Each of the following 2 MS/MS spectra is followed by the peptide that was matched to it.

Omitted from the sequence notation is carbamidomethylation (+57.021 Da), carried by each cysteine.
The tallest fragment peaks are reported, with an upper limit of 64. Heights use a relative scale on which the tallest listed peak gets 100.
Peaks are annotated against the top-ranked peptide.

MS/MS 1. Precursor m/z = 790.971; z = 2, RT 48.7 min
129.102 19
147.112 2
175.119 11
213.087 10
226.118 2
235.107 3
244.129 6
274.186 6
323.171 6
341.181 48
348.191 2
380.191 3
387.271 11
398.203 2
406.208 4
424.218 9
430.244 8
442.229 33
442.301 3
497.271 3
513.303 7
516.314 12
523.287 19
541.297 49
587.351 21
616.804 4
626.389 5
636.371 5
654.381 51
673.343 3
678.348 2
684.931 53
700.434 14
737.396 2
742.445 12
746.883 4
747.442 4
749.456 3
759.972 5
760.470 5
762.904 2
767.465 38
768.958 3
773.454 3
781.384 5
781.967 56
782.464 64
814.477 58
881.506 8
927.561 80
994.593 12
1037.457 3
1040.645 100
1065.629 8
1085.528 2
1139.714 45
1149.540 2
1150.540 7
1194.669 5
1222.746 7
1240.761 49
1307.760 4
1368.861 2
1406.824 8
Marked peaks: y1 (175.12), y2 (274.19), y3 (387.27), y4 (516.31), y5 (587.35), y6 (700.43), y7 (814.48), y8 (927.56), y9 (1040.65), y10 (1139.71), y11 (1240.76), y12 (1368.86), y12^2 (684.93), y13^2 (742.45), b2 (213.09), b3 (341.18), b4 (442.23), b5 (541.30), b6 (654.38), b7 (767.47), b8 (881.51), b9 (994.59), b10 (1065.63), b11 (1194.67), b12 (1307.76), b13 (1406.82), y11-H2O (1222.75), b3-H2O (323.17), b4-H2O (424.22), b5-H2O (523.29), b6-H2O (636.37), b7-H2O (749.46), a5 (513.30), a6 (626.39), prec-H2O^2 (781.97), prec-NH3^2 (782.46), DK internal (244.13), KTVI internal (442.30)
Candidate: PDKTVILNIAEIVR
Confidence: confident, 99%
Molecular formula: C71H125N19O21
Explained intensity: 90%

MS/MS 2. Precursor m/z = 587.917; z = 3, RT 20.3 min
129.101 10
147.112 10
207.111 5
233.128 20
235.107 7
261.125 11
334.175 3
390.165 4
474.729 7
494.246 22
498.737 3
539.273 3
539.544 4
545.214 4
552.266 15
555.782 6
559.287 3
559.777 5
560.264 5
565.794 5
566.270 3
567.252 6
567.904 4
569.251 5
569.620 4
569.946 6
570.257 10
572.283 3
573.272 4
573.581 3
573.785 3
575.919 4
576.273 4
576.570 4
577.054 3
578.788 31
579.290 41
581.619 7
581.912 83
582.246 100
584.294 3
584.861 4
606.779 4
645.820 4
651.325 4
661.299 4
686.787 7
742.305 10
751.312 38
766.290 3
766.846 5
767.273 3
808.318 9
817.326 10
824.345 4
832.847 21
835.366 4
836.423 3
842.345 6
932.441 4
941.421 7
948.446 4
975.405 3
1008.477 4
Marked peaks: y1 (147.11), y5 (651.33), y8^2 (498.74), y10^2 (606.78), y11^2 (686.79), y12^2 (751.31), y13^2 (832.85), b2 (261.13), b3 (390.17), b13^2 (808.32), y1-H2O (129.10), y12-H2O^2 (742.31), y13-NH3^2 (824.35), a2 (233.13), prec-H2O^3 (581.91), prec-NH3^3 (582.25)
Candidate: PYECSECGKYFGHK
Confidence: confident, 99%
Molecular formula: C77H108N20O24S2
Explained intensity: 52%

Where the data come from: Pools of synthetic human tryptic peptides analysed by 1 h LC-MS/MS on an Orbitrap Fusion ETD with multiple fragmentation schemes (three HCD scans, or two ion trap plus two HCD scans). Recorded for this sample: run type: standard. Fragmentation = HCD. Sample: chemically synthesised peptides.